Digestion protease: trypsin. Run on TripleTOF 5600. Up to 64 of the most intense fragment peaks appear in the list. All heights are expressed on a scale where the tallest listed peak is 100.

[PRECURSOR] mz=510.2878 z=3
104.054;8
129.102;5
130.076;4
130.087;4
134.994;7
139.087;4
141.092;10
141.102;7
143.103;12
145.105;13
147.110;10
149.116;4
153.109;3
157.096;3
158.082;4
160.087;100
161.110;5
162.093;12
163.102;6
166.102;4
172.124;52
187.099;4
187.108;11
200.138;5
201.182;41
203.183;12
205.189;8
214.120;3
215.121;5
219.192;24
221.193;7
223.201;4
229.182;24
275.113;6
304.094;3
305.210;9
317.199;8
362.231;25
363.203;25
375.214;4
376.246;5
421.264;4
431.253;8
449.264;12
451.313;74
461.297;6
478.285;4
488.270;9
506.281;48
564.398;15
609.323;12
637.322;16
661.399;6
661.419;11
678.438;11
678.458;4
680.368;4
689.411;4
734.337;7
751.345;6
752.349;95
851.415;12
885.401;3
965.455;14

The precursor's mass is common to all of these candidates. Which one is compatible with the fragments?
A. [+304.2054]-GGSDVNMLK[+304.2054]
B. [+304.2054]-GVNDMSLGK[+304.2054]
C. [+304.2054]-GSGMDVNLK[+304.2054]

Option C: [+304.2054]-GSGMDVNLK[+304.2054].

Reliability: very high
Annotation: 104.054 (immonium M), 304.094 (internal GMD), 305.210 (tag ion), 362.231 (b1), 421.264 (a2), 431.253 (b2-H2O), 449.264 (b2), 451.313 (y1), 478.285 (a3), 488.270 (b3-H2O), 506.281 (b3), 564.398 (y2), 637.322 (b4), 661.419 (y3-NH3), 678.438 (y3), 734.337 (b5-H2O), 752.349 (b5), 851.415 (b6), 965.455 (b7)